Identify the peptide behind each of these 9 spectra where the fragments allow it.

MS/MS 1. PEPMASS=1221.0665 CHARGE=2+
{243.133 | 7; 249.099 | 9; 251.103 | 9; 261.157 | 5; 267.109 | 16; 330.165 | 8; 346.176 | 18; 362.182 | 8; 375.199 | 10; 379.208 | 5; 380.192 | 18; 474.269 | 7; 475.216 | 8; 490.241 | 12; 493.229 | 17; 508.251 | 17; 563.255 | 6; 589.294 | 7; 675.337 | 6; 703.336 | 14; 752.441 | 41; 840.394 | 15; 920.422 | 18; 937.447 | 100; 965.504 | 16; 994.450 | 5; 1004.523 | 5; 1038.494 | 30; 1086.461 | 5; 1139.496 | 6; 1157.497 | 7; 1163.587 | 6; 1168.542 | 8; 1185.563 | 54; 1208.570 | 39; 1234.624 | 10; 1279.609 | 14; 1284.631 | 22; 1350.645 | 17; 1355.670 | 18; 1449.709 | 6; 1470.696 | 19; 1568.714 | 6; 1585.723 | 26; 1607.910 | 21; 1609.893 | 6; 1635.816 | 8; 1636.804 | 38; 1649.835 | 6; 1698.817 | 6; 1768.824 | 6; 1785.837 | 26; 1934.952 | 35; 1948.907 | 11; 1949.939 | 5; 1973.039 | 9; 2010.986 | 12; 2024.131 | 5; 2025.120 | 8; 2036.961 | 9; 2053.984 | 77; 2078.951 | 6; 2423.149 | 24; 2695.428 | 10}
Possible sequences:
1) YSLEYSLDDAVFTPHNDVNNK 75%
Measured neutral mass: 2440.118 Da
Peak labels:
{243.133 | 7 = internal LE; 249.099 | 9 = n/a; 251.103 | 9 = b2; 261.157 | 5 = y2; 267.109 | 16 = n/a; 330.165 | 8 = internal SLE; 346.176 | 18 = b3-H2O; 362.182 | 8 = n/a; 375.199 | 10 = y3; 379.208 | 5 = n/a; 380.192 | 18 = n/a; 474.269 | 7 = y4; 475.216 | 8 = b4-H2O; 490.241 | 12 = n/a; 493.229 | 17 = b4; 508.251 | 17 = n/a; 563.255 | 6 = internal PHNDV; 589.294 | 7 = y5; 675.337 | 6 = n/a; 703.336 | 14 = y6; 752.441 | 41 = n/a; 840.394 | 15 = y7; 920.422 | 18 = y8-NH3; 937.447 | 100 = y8; 965.504 | 16 = n/a; 994.450 | 5 = n/a; 1004.523 | 5 = n/a; 1038.494 | 30 = y9; 1086.461 | 5 = b9; 1139.496 | 6 = b10-H2O; 1157.497 | 7 = b10; 1163.587 | 6 = n/a; 1168.542 | 8 = y10-NH3; 1185.563 | 54 = y10; 1208.570 | 39 = n/a; 1234.624 | 10 = n/a; 1279.609 | 14 = n/a; 1284.631 | 22 = y11; 1350.645 | 17 = n/a; 1355.670 | 18 = y12; 1449.709 | 6 = n/a; 1470.696 | 19 = y13; 1568.714 | 6 = n/a; 1585.723 | 26 = y14; 1607.910 | 21 = n/a; 1609.893 | 6 = n/a; 1635.816 | 8 = n/a; 1636.804 | 38 = n/a; 1649.835 | 6 = n/a; 1698.817 | 6 = y15; 1768.824 | 6 = y16-NH3; 1785.837 | 26 = y16; 1934.952 | 35 = n/a; 1948.907 | 11 = y17; 1949.939 | 5 = n/a; 1973.039 | 9 = n/a; 2010.986 | 12 = n/a; 2024.131 | 5 = n/a; 2025.120 | 8 = n/a; 2036.961 | 9 = n/a; 2053.984 | 77 = n/a; 2078.951 | 6 = n/a; 2423.149 | 24 = n/a; 2695.428 | 10 = n/a}

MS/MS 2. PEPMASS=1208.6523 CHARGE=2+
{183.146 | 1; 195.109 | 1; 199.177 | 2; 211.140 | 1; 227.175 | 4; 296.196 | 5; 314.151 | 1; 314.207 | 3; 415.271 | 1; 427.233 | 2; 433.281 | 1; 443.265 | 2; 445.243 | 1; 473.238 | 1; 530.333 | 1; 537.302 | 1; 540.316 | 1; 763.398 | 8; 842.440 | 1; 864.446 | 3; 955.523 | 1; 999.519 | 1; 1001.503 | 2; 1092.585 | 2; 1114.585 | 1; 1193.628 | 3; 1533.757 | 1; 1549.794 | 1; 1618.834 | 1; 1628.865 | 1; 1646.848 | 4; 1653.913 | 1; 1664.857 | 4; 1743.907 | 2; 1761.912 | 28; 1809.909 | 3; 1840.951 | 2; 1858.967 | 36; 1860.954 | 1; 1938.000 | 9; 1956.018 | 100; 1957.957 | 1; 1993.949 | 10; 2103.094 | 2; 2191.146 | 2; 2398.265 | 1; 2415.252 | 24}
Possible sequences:
1) ILSFPPPPSN(-nh3)GLVLHTPENLYK 70%
Measured neutral mass: 2415.290 Da
Peak labels:
{183.146 | 1 = n/a; 195.109 | 1 = n/a; 199.177 | 2 = n/a; 211.140 | 1 = n/a; 227.175 | 4 = b2; 296.196 | 5 = b3-H2O; 314.151 | 1 = n/a; 314.207 | 3 = b3; 415.271 | 1 = n/a; 427.233 | 2 = n/a; 433.281 | 1 = n/a; 443.265 | 2 = b4-H2O; 445.243 | 1 = internal LSFP; 473.238 | 1 = n/a; 530.333 | 1 = n/a; 537.302 | 1 = y4; 540.316 | 1 = b5-H2O; 763.398 | 8 = y6; 842.440 | 1 = n/a; 864.446 | 3 = y7; 955.523 | 1 = n/a; 999.519 | 1 = n/a; 1001.503 | 2 = y8; 1092.585 | 2 = n/a; 1114.585 | 1 = y9; 1193.628 | 3 = n/a; 1533.757 | 1 = n/a; 1549.794 | 1 = y14-H2O; 1618.834 | 1 = n/a; 1628.865 | 1 = n/a; 1646.848 | 4 = y15-H2O; 1653.913 | 1 = n/a; 1664.857 | 4 = y15; 1743.907 | 2 = y16-H2O; 1761.912 | 28 = y16; 1809.909 | 3 = n/a; 1840.951 | 2 = y17-H2O; 1858.967 | 36 = y17; 1860.954 | 1 = n/a; 1938.000 | 9 = y18-H2O; 1956.018 | 100 = y18; 1957.957 | 1 = n/a; 1993.949 | 10 = n/a; 2103.094 | 2 = y19; 2191.146 | 2 = n/a; 2398.265 | 1 = n/a; 2415.252 | 24 = n/a}

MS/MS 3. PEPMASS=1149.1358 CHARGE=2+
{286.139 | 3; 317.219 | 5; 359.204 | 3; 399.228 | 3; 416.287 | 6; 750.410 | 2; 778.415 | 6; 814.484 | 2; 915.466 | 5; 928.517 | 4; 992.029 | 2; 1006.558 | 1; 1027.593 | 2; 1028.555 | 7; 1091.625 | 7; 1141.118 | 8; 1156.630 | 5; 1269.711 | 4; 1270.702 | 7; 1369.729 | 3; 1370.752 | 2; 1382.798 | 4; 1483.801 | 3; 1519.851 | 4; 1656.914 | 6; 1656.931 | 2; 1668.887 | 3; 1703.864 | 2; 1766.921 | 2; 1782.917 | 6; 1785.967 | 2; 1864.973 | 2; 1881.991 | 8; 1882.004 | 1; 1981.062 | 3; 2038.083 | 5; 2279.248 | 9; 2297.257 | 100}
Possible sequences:
1) N(deam)GLLIEHHLIEVNGQNVVGLK 99%
Molecular formula: C102H169N29O31
Measured neutral mass: 2296.257 Da
Order not shown by the fragments: G2-L3, G14-Q15, L20-K21
Peak labels:
{286.139 | 3 = b3; 317.219 | 5 = y3; 359.204 | 3 = n/a; 399.228 | 3 = b4; 416.287 | 6 = y4; 750.410 | 2 = n/a; 778.415 | 6 = b7; 814.484 | 2 = y8; 915.466 | 5 = b8; 928.517 | 4 = y9; 992.029 | 2 = n/a; 1006.558 | 1 = y18++; 1027.593 | 2 = y10; 1028.555 | 7 = b9; 1091.625 | 7 = y20++; 1141.118 | 8 = n/a; 1156.630 | 5 = y11; 1269.711 | 4 = y12; 1270.702 | 7 = b11; 1369.729 | 3 = b12; 1370.752 | 2 = n/a; 1382.798 | 4 = y13; 1483.801 | 3 = b13; 1519.851 | 4 = y14; 1656.914 | 6 = y15; 1656.931 | 2 = n/a; 1668.887 | 3 = b15; 1703.864 | 2 = n/a; 1766.921 | 2 = n/a; 1782.917 | 6 = b16; 1785.967 | 2 = y16; 1864.973 | 2 = b17-NH3; 1881.991 | 8 = b17; 1882.004 | 1 = y17-NH3; 1981.062 | 3 = b18; 2038.083 | 5 = b19; 2279.248 | 9 = n/a; 2297.257 | 100 = parent}

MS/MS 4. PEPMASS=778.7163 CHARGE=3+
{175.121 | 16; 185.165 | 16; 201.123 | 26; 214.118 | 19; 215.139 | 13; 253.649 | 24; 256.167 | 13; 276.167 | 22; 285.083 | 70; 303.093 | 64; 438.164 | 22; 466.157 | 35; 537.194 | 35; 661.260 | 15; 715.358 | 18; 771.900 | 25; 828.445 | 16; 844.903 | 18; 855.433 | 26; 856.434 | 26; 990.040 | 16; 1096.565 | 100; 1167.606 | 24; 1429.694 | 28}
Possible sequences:
1) (carb)-GSDYAAALLDFAGALHELAETR 90%
Molecular formula: C102H156N28O35
Measured neutral mass: 2333.127 Da
Order not shown by the fragments: G1-D3, D10-F11, A12-L15, H16-E20
Peak labels:
{175.121 | 16 = y1; 185.165 | 16 = n/a; 201.123 | 26 = n/a; 214.118 | 19 = internal AAA; 215.139 | 13 = n/a; 253.649 | 24 = n/a; 256.167 | 13 = internal AAL; 276.167 | 22 = y2; 285.083 | 70 = b3-H2O; 303.093 | 64 = b3; 438.164 | 22 = a4; 466.157 | 35 = b4; 537.194 | 35 = b5; 661.260 | 15 = b7-H2O; 715.358 | 18 = y13++; 771.900 | 25 = y14++; 828.445 | 16 = y15++; 844.903 | 18 = n/a; 855.433 | 26 = y7; 856.434 | 26 = y7 13C; 990.040 | 16 = n/a; 1096.565 | 100 = n/a; 1167.606 | 24 = y11; 1429.694 | 28 = n/a}

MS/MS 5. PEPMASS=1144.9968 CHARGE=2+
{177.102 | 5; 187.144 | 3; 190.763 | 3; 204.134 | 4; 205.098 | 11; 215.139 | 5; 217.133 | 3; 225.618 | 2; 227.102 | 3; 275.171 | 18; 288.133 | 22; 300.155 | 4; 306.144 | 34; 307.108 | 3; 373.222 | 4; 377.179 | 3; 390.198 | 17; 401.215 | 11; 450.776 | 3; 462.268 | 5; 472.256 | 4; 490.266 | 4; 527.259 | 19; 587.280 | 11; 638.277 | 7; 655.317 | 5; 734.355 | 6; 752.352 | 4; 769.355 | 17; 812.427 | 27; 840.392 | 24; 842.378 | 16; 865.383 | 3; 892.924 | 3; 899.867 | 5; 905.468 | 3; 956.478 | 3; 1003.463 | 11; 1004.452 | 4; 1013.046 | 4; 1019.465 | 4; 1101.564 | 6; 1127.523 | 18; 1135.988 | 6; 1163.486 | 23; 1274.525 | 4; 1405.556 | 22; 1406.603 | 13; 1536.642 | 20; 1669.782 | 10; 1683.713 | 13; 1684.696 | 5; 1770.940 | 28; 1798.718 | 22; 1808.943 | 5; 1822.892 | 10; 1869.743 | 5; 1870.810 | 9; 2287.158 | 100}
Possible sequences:
1) GFTLADFMNQC(cam)YANQHDAGK via the M+1 peak 99%
Molecular formula: C98H142N28O32S2
Measured neutral mass: 2287.979 Da (M+1 peak)
Order not shown by the fragments: G1-F2, M8-Q10, G19-K20
Peak labels:
{177.102 | 5 = a2; 187.144 | 3 = internal TL-CO; 190.763 | 3 = n/a; 204.134 | 4 = y2; 205.098 | 11 = b2; 215.139 | 5 = internal TL; 217.133 | 3 = n/a; 225.618 | 2 = n/a; 227.102 | 3 = n/a; 275.171 | 18 = y3; 288.133 | 22 = b3-H2O; 300.155 | 4 = internal LAD; 306.144 | 34 = b3; 307.108 | 3 = n/a; 373.222 | 4 = n/a; 377.179 | 3 = n/a; 390.198 | 17 = y4; 401.215 | 11 = b4-H2O; 450.776 | 3 = n/a; 462.268 | 5 = a5; 472.256 | 4 = b5-H2O; 490.266 | 4 = b5; 527.259 | 19 = y5; 587.280 | 11 = b6-H2O; 638.277 | 7 = y6-NH3; 655.317 | 5 = y6; 734.355 | 6 = b7-H2O; 752.352 | 4 = b7; 769.355 | 17 = y7; 812.427 | 27 = n/a; 840.392 | 24 = y8; 842.378 | 16 = n/a; 865.383 | 3 = b8-H2O; 892.924 | 3 = n/a; 899.867 | 5 = y15++; 905.468 | 3 = n/a; 956.478 | 3 = n/a; 1003.463 | 11 = y9; 1004.452 | 4 = n/a; 1013.046 | 4 = n/a; 1019.465 | 4 = n/a; 1101.564 | 6 = n/a; 1127.523 | 18 = n/a; 1135.988 | 6 = parent-NH3++; 1163.486 | 23 = y10; 1274.525 | 4 = y11-NH3; 1405.556 | 22 = n/a; 1406.603 | 13 = n/a; 1536.642 | 20 = y13; 1669.782 | 10 = n/a; 1683.713 | 13 = y14; 1684.696 | 5 = n/a; 1770.940 | 28 = n/a; 1798.718 | 22 = y15; 1808.943 | 5 = n/a; 1822.892 | 10 = n/a; 1869.743 | 5 = y16; 1870.810 | 9 = n/a; 2287.158 | 100 = n/a}

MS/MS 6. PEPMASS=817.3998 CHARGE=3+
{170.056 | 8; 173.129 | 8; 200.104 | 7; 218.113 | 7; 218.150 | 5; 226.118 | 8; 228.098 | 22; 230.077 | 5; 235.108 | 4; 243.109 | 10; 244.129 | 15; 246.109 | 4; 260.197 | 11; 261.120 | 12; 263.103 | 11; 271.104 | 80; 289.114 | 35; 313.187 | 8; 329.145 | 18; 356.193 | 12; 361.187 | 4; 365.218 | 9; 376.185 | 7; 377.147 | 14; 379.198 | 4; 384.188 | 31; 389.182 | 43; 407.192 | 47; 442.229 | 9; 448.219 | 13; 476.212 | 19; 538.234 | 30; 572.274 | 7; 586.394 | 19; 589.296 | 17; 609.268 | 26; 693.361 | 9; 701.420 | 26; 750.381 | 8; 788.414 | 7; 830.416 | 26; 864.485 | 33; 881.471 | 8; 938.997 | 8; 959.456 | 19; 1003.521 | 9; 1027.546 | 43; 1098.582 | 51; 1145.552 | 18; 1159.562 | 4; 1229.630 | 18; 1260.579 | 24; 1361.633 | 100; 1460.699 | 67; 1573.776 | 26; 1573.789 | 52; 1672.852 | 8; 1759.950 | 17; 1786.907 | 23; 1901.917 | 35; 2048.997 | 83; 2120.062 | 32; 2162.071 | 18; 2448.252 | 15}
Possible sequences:
1) (carb)-SGTIFDNVLVTDSVEHAEQFAK 80%
Measured neutral mass: 2449.178 Da
Peak labels:
{170.056 | 8 = b2-H2O; 173.129 | 8 = n/a; 200.104 | 7 = n/a; 218.113 | 7 = n/a; 218.150 | 5 = y2; 226.118 | 8 = n/a; 228.098 | 22 = n/a; 230.077 | 5 = internal DN; 235.108 | 4 = internal FD-CO; 243.109 | 10 = n/a; 244.129 | 15 = n/a; 246.109 | 4 = n/a; 260.197 | 11 = n/a; 261.120 | 12 = a3; 263.103 | 11 = internal FD; 271.104 | 80 = b3-H2O; 289.114 | 35 = b3; 313.187 | 8 = n/a; 329.145 | 18 = internal DNV; 356.193 | 12 = n/a; 361.187 | 4 = n/a; 365.218 | 9 = y3; 376.185 | 7 = internal IFD; 377.147 | 14 = internal FDN; 379.198 | 4 = n/a; 384.188 | 31 = b4-H2O; 389.182 | 43 = n/a; 407.192 | 47 = n/a; 442.229 | 9 = internal DNVL; 448.219 | 13 = n/a; 476.212 | 19 = internal FDNV; 538.234 | 30 = n/a; 572.274 | 7 = n/a; 586.394 | 19 = n/a; 589.296 | 17 = n/a; 609.268 | 26 = n/a; 693.361 | 9 = y6; 701.420 | 26 = n/a; 750.381 | 8 = n/a; 788.414 | 7 = n/a; 830.416 | 26 = y7; 864.485 | 33 = n/a; 881.471 | 8 = n/a; 938.997 | 8 = n/a; 959.456 | 19 = y8; 1003.521 | 9 = n/a; 1027.546 | 43 = n/a; 1098.582 | 51 = n/a; 1145.552 | 18 = y10; 1159.562 | 4 = n/a; 1229.630 | 18 = n/a; 1260.579 | 24 = y11; 1361.633 | 100 = y12; 1460.699 | 67 = y13; 1573.776 | 26 = n/a; 1573.789 | 52 = y14; 1672.852 | 8 = y15; 1759.950 | 17 = n/a; 1786.907 | 23 = y16; 1901.917 | 35 = y17; 2048.997 | 83 = y18; 2120.062 | 32 = n/a; 2162.071 | 18 = y19; 2448.252 | 15 = n/a}

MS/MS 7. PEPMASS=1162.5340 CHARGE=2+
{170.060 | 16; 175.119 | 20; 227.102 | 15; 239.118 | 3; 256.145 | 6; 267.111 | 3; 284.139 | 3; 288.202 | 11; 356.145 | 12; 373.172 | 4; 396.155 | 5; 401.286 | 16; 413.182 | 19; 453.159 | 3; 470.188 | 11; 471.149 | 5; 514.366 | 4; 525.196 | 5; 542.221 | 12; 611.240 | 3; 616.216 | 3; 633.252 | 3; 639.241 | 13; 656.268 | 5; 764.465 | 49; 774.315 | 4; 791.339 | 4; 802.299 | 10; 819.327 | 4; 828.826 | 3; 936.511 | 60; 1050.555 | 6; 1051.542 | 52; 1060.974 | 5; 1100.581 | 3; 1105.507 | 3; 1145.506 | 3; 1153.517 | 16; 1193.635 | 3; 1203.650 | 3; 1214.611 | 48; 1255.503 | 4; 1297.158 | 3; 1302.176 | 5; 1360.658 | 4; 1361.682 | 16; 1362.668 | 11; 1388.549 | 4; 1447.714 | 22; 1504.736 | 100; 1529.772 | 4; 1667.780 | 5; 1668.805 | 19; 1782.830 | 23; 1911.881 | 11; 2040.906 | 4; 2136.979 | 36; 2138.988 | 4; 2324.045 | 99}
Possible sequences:
1) WPEENYGSFYN(deam)GDSYIILR 99%
Molecular formula: C108H146N24O34
Measured neutral mass: 2323.053 Da
Order not shown by the fragments: W1-P2, G7-S8, G12-D13, S14-Y15
Peak labels:
{170.060 | 16 = n/a; 175.119 | 20 = y1; 227.102 | 15 = internal PE; 239.118 | 3 = n/a; 256.145 | 6 = a2; 267.111 | 3 = n/a; 284.139 | 3 = b2; 288.202 | 11 = y2; 356.145 | 12 = internal PEE; 373.172 | 4 = n/a; 396.155 | 5 = n/a; 401.286 | 16 = y3; 413.182 | 19 = b3; 453.159 | 3 = n/a; 470.188 | 11 = internal PEEN; 471.149 | 5 = n/a; 514.366 | 4 = y4; 525.196 | 5 = n/a; 542.221 | 12 = b4; 611.240 | 3 = n/a; 616.216 | 3 = n/a; 633.252 | 3 = internal PEENY; 639.241 | 13 = b5-NH3; 656.268 | 5 = b5; 764.465 | 49 = y6; 774.315 | 4 = n/a; 791.339 | 4 = a6; 802.299 | 10 = b6-NH3; 819.327 | 4 = b6; 828.826 | 3 = n/a; 936.511 | 60 = y8; 1050.555 | 6 = n/a; 1051.542 | 52 = y9; 1060.974 | 5 = y18-NH3++; 1100.581 | 3 = n/a; 1105.507 | 3 = n/a; 1145.506 | 3 = n/a; 1153.517 | 16 = parent-H2O++; 1193.635 | 3 = n/a; 1203.650 | 3 = n/a; 1214.611 | 48 = y10; 1255.503 | 4 = b10-H2O; 1297.158 | 3 = n/a; 1302.176 | 5 = n/a; 1360.658 | 4 = n/a; 1361.682 | 16 = y11; 1362.668 | 11 = n/a; 1388.549 | 4 = b11; 1447.714 | 22 = n/a; 1504.736 | 100 = n/a; 1529.772 | 4 = n/a; 1667.780 | 5 = n/a; 1668.805 | 19 = y14; 1782.830 | 23 = y15; 1911.881 | 11 = y16; 2040.906 | 4 = y17; 2136.979 | 36 = n/a; 2138.988 | 4 = n/a; 2324.045 | 99 = parent}

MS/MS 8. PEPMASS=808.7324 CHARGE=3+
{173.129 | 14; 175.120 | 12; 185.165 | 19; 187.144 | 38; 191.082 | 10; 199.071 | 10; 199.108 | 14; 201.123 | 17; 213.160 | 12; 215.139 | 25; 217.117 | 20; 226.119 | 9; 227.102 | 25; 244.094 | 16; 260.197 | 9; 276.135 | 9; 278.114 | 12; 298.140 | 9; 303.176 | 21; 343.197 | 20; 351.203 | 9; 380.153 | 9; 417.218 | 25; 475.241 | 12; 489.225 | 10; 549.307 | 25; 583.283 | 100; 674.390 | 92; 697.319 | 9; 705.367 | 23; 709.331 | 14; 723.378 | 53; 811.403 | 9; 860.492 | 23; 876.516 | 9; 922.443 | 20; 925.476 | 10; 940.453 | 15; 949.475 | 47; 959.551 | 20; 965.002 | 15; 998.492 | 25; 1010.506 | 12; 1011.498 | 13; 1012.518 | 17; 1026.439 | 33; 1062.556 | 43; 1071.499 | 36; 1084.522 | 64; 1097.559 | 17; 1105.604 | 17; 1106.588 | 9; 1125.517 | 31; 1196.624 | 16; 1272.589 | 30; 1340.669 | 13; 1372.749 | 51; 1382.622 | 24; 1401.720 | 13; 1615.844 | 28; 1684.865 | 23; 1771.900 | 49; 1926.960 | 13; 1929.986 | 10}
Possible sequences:
1) HIDGSPFSVMVVAPEANAIGRPC(cam) 55%
Measured neutral mass: 2423.175 Da
Peak labels:
{173.129 | 14 = n/a; 175.120 | 12 = n/a; 185.165 | 19 = n/a; 187.144 | 38 = n/a; 191.082 | 10 = n/a; 199.071 | 10 = n/a; 199.108 | 14 = n/a; 201.123 | 17 = n/a; 213.160 | 12 = n/a; 215.139 | 25 = n/a; 217.117 | 20 = n/a; 226.119 | 9 = n/a; 227.102 | 25 = n/a; 244.094 | 16 = n/a; 260.197 | 9 = n/a; 276.135 | 9 = n/a; 278.114 | 12 = n/a; 298.140 | 9 = n/a; 303.176 | 21 = n/a; 343.197 | 20 = n/a; 351.203 | 9 = n/a; 380.153 | 9 = n/a; 417.218 | 25 = n/a; 475.241 | 12 = n/a; 489.225 | 10 = y4; 549.307 | 25 = n/a; 583.283 | 100 = n/a; 674.390 | 92 = n/a; 697.319 | 9 = n/a; 705.367 | 23 = n/a; 709.331 | 14 = n/a; 723.378 | 53 = n/a; 811.403 | 9 = n/a; 860.492 | 23 = n/a; 876.516 | 9 = n/a; 922.443 | 20 = b9-H2O; 925.476 | 10 = n/a; 940.453 | 15 = b9; 949.475 | 47 = y18-NH3++; 959.551 | 20 = n/a; 965.002 | 15 = n/a; 998.492 | 25 = n/a; 1010.506 | 12 = n/a; 1011.498 | 13 = n/a; 1012.518 | 17 = n/a; 1026.439 | 33 = n/a; 1062.556 | 43 = n/a; 1071.499 | 36 = b10; 1084.522 | 64 = y10; 1097.559 | 17 = n/a; 1105.604 | 17 = n/a; 1106.588 | 9 = n/a; 1125.517 | 31 = n/a; 1196.624 | 16 = n/a; 1272.589 | 30 = n/a; 1340.669 | 13 = b13; 1372.749 | 51 = n/a; 1382.622 | 24 = n/a; 1401.720 | 13 = n/a; 1615.844 | 28 = n/a; 1684.865 | 23 = n/a; 1771.900 | 49 = n/a; 1926.960 | 13 = n/a; 1929.986 | 10 = n/a}

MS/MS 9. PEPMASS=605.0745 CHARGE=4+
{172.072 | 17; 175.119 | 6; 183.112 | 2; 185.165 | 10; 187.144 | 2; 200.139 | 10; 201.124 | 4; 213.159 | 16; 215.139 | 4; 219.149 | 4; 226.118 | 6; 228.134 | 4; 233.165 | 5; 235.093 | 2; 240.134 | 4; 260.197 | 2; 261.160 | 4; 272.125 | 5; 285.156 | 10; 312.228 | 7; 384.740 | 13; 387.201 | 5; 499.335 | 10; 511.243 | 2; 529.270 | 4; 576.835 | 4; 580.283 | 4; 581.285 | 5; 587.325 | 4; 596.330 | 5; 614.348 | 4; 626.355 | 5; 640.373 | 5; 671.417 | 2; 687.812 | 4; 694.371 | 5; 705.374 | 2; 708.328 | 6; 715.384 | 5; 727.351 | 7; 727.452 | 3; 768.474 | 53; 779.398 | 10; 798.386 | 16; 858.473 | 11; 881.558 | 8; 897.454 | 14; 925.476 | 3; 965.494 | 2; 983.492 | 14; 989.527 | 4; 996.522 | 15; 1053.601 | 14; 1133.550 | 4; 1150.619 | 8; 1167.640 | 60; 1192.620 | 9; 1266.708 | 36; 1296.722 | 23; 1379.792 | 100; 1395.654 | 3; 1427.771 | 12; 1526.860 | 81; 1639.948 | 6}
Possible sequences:
1) LKDGVTLMMMGSVGDIPTAPVRK via the M+1 peak 90%
Molecular formula: C104H182N28O31S3
Measured neutral mass: 2416.269 Da (M+1 peak)
Order not shown by the fragments: L1-T6, L7-M8, G11-S12, G14-D15, T18-A19, P20-K23
Peak labels:
{172.072 | 17 = n/a; 175.119 | 6 = n/a; 183.112 | 2 = n/a; 185.165 | 10 = n/a; 187.144 | 2 = n/a; 200.139 | 10 = n/a; 201.124 | 4 = n/a; 213.159 | 16 = n/a; 215.139 | 4 = n/a; 219.149 | 4 = n/a; 226.118 | 6 = n/a; 228.134 | 4 = n/a; 233.165 | 5 = n/a; 235.093 | 2 = n/a; 240.134 | 4 = n/a; 260.197 | 2 = n/a; 261.160 | 4 = n/a; 272.125 | 5 = internal DGV; 285.156 | 10 = n/a; 312.228 | 7 = n/a; 384.740 | 13 = y7++; 387.201 | 5 = n/a; 499.335 | 10 = y4; 511.243 | 2 = n/a; 529.270 | 4 = n/a; 576.835 | 4 = y11++; 580.283 | 4 = b11-H2O++; 581.285 | 5 = n/a; 587.325 | 4 = n/a; 596.330 | 5 = b6-H2O; 614.348 | 4 = b6; 626.355 | 5 = n/a; 640.373 | 5 = n/a; 671.417 | 2 = y6; 687.812 | 4 = n/a; 694.371 | 5 = n/a; 705.374 | 2 = y14-H2O++; 708.328 | 6 = n/a; 715.384 | 5 = n/a; 727.351 | 7 = n/a; 727.452 | 3 = n/a; 768.474 | 53 = y7; 779.398 | 10 = n/a; 798.386 | 16 = n/a; 858.473 | 11 = b8; 881.558 | 8 = y8; 897.454 | 14 = n/a; 925.476 | 3 = n/a; 965.494 | 2 = n/a; 983.492 | 14 = n/a; 989.527 | 4 = b9; 996.522 | 15 = n/a; 1053.601 | 14 = y10; 1133.550 | 4 = n/a; 1150.619 | 8 = n/a; 1167.640 | 60 = n/a; 1192.620 | 9 = n/a; 1266.708 | 36 = n/a; 1296.722 | 23 = y13; 1379.792 | 100 = n/a; 1395.654 | 3 = n/a; 1427.771 | 12 = y14; 1526.860 | 81 = n/a; 1639.948 | 6 = n/a}

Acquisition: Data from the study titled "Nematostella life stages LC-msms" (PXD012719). The biological source of the sample is Nematostella vectensis. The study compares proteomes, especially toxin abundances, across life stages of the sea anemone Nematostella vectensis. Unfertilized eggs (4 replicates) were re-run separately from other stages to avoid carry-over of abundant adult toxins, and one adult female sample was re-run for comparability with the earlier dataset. Digestion: trypsin. The instrument was Q Exactive. Note that fragments of known charge are reported as if singly charged.